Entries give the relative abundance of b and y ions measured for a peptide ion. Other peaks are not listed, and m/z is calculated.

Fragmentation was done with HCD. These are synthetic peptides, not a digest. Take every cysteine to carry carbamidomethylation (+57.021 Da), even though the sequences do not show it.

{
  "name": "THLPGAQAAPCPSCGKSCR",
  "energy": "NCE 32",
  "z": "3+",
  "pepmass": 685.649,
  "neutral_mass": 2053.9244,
  "peaks": [[239.114,88.8,"b2"],[352.198,62.2,"b3"],[476.210,15.6,"y8^2"],[604.752,14.3,"y10^2"],[705.368,11.6,"b7"],[776.405,10.9,"b8"],[847.442,25.5,"b9"],[852.374,94.1,"y16^2"],[908.916,40.2,"y17^2"],[951.414,63.6,"y8"],[1208.497,100.0,"y10"],[1279.534,14.8,"y11"],[1350.571,21.6,"y12"]]
}

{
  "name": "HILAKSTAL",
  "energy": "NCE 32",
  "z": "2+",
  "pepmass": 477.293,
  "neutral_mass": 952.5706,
  "peaks": [[132.102,12.0,"y1"],[203.139,18.4,"y2"],[251.150,100.0,"b2"],[282.187,1.2,"b5^2"],[304.187,1.6,"y3"],[325.703,4.4,"b6^2"],[364.234,21.6,"b3"],[376.227,10.1,"b7^2"],[391.219,1.7,"y4"],[411.745,9.8,"b8^2"],[435.271,30.3,"b4"],[519.314,19.1,"y5"],[563.366,14.5,"b5"],[590.351,23.2,"y6"],[650.398,7.2,"b6"],[703.435,63.3,"y7"],[751.446,2.0,"b7"],[816.519,14.6,"y8"],[822.483,1.9,"b8"]]
}

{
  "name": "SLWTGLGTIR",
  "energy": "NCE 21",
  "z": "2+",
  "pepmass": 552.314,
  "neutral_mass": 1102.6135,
  "peaks": [[175.119,2.1,"y1"],[201.123,29.8,"b2"],[288.203,1.8,"y2"],[387.203,19.4,"b3"],[389.251,3.6,"y3"],[446.272,23.1,"y4"],[452.256,100.0,"y8^2"],[488.250,13.5,"b4"],[508.798,2.4,"y9^2"],[545.272,2.9,"b5"],[559.356,9.2,"y5"],[616.378,44.4,"y6"],[658.356,6.3,"b6"],[715.377,1.0,"b7"],[717.425,55.0,"y7"],[816.425,0.6,"b8"],[903.505,55.4,"y8"]]
}

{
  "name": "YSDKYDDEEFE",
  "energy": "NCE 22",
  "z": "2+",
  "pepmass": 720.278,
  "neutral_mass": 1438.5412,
  "peaks": [[148.060,24.0,"y1"],[251.103,4.8,"b2"],[295.129,57.6,"y2"],[366.130,1.2,"b3"],[424.171,3.9,"y3"],[494.225,3.5,"b4"],[508.696,2.9,"b8^2"],[553.214,1.7,"y4"],[573.217,25.8,"b9^2"],[646.751,20.3,"b10^2"],[657.288,3.9,"b5"],[668.241,1.3,"y5"],[772.315,5.7,"b6"],[783.268,1.1,"y6"],[887.342,6.0,"b7"],[946.331,2.2,"y7"],[1016.384,14.0,"b8"],[1074.426,1.2,"y8"],[1145.427,100.0,"b9"],[1189.453,6.4,"y9"],[1276.485,4.2,"y10"],[1292.495,23.1,"b10"]]
}

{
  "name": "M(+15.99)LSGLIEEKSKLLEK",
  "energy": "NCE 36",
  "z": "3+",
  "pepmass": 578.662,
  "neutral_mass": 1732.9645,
  "peaks": [[147.113,90.2,"y1"],[261.127,62.3,"b2"],[276.155,57.3,"y2"],[348.159,11.3,"b3"],[389.239,49.3,"y3"],[405.180,6.6,"b4"],[423.276,12.3,"y7^2"],[487.798,17.6,"y8^2"],[502.324,38.4,"y4"],[518.264,3.9,"b5"],[552.319,25.4,"y9^2"],[608.861,62.6,"y10^2"],[630.419,23.0,"y5"],[665.403,10.7,"y11^2"],[673.373,5.2,"b12^2"],[693.914,43.9,"y12^2"],[717.451,100.0,"y6"],[729.915,3.8,"b13^2"],[737.430,90.3,"y13^2"],[793.972,14.1,"y14^2"],[845.545,43.8,"y7"],[974.588,46.9,"y8"],[1103.631,79.8,"y9"],[1216.715,26.1,"y10"]]
}

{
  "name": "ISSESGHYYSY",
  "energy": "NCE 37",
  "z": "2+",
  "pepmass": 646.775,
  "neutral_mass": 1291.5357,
  "peaks": [[182.081,100.0,"y1"],[201.123,55.6,"b2"],[269.113,63.5,"y2"],[288.155,1.5,"b3"],[349.659,1.4,"b7^2"],[432.177,3.7,"y3"],[503.201,2.4,"y8^2"],[561.251,1.1,"b6"],[590.233,5.4,"y10^2"],[698.310,22.5,"b7"],[732.299,16.2,"y5"],[789.320,7.2,"y6"],[861.374,13.2,"b8"],[876.352,10.9,"y7"],[1005.395,2.6,"y8"],[1024.437,2.9,"b9"],[1092.427,8.6,"y9"],[1179.459,14.2,"y10"]]
}

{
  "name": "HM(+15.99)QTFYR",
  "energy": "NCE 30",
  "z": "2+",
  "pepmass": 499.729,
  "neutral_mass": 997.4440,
  "peaks": [[175.119,30.1,"y1"],[285.102,24.5,"b2"],[338.182,5.1,"y2"],[485.251,5.1,"y3"],[586.298,25.8,"y4"],[714.357,100.0,"y5"],[861.392,60.1,"y6"]]
}